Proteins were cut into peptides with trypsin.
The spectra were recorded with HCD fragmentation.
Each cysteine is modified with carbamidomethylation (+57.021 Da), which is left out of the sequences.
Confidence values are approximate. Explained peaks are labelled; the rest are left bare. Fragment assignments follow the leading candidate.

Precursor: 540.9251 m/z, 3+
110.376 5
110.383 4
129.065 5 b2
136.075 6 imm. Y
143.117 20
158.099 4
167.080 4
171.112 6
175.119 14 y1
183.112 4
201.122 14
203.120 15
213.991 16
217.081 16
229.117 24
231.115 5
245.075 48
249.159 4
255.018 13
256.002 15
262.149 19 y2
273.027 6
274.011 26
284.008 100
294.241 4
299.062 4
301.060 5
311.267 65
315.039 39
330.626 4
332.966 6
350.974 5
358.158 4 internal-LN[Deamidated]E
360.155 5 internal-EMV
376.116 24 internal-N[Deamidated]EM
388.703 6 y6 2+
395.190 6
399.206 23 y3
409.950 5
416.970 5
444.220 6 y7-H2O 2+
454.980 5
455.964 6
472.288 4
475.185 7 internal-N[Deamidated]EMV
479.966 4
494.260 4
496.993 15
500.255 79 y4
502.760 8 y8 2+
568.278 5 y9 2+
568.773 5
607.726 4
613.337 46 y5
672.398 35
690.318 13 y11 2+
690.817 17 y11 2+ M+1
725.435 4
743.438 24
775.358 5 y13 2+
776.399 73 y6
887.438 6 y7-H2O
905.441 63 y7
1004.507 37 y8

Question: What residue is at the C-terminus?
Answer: Arginine, symbol R.

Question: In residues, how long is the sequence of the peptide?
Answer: 14 residues.

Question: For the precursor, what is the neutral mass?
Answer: Subtract 1.00728 from the m/z and multiply the result by 3: 1619.753 Da.

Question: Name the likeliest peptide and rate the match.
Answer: AGLN[Deamidated]EMVEYITHSR
Posterior probability: 0.99
Next best: -